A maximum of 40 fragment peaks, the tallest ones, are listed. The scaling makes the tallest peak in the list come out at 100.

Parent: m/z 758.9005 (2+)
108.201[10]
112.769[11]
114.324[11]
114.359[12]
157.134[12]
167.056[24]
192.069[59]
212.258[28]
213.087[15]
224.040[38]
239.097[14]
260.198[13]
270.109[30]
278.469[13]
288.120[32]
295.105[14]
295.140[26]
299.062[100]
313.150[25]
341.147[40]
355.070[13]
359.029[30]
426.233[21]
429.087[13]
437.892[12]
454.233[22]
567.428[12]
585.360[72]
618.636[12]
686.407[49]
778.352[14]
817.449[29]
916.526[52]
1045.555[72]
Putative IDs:
1. EGTALEVMTPDILK (firm)
Molecular formula: C66H113N15O23S; Precursor error: +0.7 ppm; Bond coverage: 7 of 13; Measured neutral mass: 1515.786 Da
What each peak is:
mz,ion
585.360,y(5)
1045.555,y(9)
916.526,y(8)
686.407,y(6)
341.147,b(4)-H2O
288.120,b(3)
270.109,b(3)-H2O
817.449,y(7)
454.233,b(5)-H2O
213.087,int PD
260.198,y(2)

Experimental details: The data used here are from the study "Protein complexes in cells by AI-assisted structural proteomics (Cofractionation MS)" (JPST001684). The sample was obtained from Bacillus subtilis subsp. subtilis str. 168. The sample: strain: 168. Protease: trypsin. MS used: Q Exactive.